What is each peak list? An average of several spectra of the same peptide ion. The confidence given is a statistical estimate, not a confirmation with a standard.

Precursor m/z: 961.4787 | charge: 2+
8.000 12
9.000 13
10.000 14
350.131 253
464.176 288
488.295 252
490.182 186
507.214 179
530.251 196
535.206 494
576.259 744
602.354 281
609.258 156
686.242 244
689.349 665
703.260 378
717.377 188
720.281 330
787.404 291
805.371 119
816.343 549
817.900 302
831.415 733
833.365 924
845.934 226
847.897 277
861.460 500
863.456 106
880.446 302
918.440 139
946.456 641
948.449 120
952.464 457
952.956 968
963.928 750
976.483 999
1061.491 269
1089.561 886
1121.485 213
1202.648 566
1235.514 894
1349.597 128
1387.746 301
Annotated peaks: b3 (350.131) | b4 (464.176) | a5 (507.214) | b5 (535.206) | b7-NH3 (703.260) | b7 (720.281) | a8 (805.371) | b8-NH3 (816.343) | b8 (833.365) | y8 (861.460) | b9 (946.456) | parent-H2O++ (952.464) | parent-NH3++ (952.956) | y9 (976.483) | b10 (1061.491) | y10 (1089.561) | y11 (1202.648) | y13 (1387.746)
Candidate: YGENAGQLLDSNEASLLK - fairly high
Mods: none
Molecular formula: C82H132N22O31
Order taken from the database: Y1-E3, G6-Q7, S11-K18

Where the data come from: The sample was obtained from Zea mays. Frag. method: CID.